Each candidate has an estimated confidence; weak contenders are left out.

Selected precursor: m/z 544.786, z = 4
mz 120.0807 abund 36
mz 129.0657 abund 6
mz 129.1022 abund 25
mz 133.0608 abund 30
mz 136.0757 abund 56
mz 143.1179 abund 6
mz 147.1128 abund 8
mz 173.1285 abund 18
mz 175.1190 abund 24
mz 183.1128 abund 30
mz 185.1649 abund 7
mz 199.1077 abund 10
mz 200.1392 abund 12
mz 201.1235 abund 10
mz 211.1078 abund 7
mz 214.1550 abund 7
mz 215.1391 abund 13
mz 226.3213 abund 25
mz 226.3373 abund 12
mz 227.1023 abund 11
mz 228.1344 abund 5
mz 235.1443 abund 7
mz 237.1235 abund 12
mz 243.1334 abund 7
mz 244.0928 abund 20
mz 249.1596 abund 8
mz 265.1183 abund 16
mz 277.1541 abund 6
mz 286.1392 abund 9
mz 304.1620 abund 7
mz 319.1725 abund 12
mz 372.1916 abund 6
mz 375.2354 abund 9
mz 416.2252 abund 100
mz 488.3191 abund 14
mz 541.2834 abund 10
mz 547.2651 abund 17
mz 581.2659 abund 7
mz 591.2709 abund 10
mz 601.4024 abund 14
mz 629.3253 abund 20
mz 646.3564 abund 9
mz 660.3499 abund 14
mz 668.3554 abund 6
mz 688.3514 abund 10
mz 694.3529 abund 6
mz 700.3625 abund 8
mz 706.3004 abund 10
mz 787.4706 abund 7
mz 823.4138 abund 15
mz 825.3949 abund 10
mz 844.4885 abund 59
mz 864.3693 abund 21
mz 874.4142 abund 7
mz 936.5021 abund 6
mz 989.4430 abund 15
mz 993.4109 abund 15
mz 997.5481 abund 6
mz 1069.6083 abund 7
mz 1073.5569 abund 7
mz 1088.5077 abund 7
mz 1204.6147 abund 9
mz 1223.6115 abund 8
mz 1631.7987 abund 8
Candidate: QVEYLVNEKHIYLMPSGR - 99%
Modifications: none
Elemental formula: C98H154N26O28S
Monoisotopic mass: 2175.1147 Da
Explained intensity: 31%
Bonds covered: 9 of 17
From protein: Aspartate aminotransferase, cytoplasmic (Got1, P13221)
Position in protein: 370-387
Measured neutral mass: 2175.115 Da
Order not shown by the fragments: Q1-V2, E3-K9, S16-G17
Fragment annotation: 175.12 (y1) | 319.17 (y3) | 416.23 (y4) | 547.27 (y5) | 660.35 (y6) | 823.41 (y7) | 936.50 (y8) | 1073.56 (y9) | 228.13 (b2) | 211.11 (b2-NH3) | 1223.61 (b10-NH3) | 668.36 (b11-H2O^2+) | 200.14 (a2) | 136.08 (imm Y)
Likely co-fragmented peptide: DQGGELLSLR [z=2] - 244.09 (b2) | 375.24 (y3) | 488.32 (y4) | 601.40 (y5) | 787.47 (y7) | 844.49 (y8)

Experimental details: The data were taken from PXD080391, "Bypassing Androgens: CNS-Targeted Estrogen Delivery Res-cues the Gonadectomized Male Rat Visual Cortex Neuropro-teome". The biological material was derived from Rattus norvegicus. Sample conditions: strain: Brown Norway; material: visual cortex; treatment: orchiectomy. The protein sample was treated with trypsin for digestion. MS instrument: Orbitrap Exploris 480.